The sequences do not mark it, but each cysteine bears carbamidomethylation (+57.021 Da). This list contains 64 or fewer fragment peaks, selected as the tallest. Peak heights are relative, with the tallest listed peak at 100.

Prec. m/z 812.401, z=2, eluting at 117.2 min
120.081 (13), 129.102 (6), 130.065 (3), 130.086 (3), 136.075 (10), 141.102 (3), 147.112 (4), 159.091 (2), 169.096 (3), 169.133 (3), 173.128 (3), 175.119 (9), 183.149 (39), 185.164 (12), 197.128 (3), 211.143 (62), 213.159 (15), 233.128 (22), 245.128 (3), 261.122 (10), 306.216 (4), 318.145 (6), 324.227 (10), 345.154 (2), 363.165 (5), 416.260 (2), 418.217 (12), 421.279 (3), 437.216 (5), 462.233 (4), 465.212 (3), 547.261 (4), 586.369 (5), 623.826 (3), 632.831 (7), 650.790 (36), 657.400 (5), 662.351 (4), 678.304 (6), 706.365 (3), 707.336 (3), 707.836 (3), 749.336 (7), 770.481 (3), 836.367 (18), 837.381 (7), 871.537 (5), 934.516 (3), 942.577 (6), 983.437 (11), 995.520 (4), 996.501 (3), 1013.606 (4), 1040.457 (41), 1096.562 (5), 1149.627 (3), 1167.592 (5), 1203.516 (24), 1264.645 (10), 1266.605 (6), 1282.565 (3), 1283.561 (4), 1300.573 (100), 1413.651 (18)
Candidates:
  LPLPYGFSAMQ(deam)GWR - 99%
Chemical formula: C77H110N18O19S
Monoisotopic mass: 1622.7915 Da
Explained intensity: 75%
Bond coverage: 11 of 13
Protein match: Protein phosphatase 1G (PPM1G, O15355)
Taxon: Homo sapiens
Precursor neutral mass: 1622.787 Da
Residues the ladder does not order: L1-P2, G12-W13
Peak assignments: {"120.081": "Imm-F", "136.075": "Imm-Y", "159.091": "Imm-W", "175.119": "y1", "183.149": "a2", "211.143": "b2", "233.128": "internal-PY-CO", "261.122": "internal-PY", "306.216": "b3-H2O", "318.145": "internal-PYG", "324.227": "b3", "363.165": "internal-GFSA", "418.217": "y3", "421.279": "b4", "465.212": "internal-PYGF", "547.261": "y4", "650.790": "y11^2+", "678.304": "y5", "707.336": "y12^2+", "707.836": "y12^2+ isotope", "749.336": "y6", "836.367": "y7", "983.437": "y8", "1040.457": "y9", "1203.516": "y10", "1282.565": "y11-H2O", "1283.561": "y11-H2O isotope", "1300.573": "y11", "1413.651": "y12"}

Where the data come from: Source organism: Homo sapiens. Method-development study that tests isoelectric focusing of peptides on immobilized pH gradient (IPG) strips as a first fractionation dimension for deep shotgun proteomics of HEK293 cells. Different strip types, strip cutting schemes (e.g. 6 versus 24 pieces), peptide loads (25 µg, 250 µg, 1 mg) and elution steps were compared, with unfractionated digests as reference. Recorded for this sample: run type: fraction series; strain: HEK293; material: cells; dose: 1 mg peptide; fraction: 06. Cleavage enzyme: trypsin. Fragmentation was done with HCD.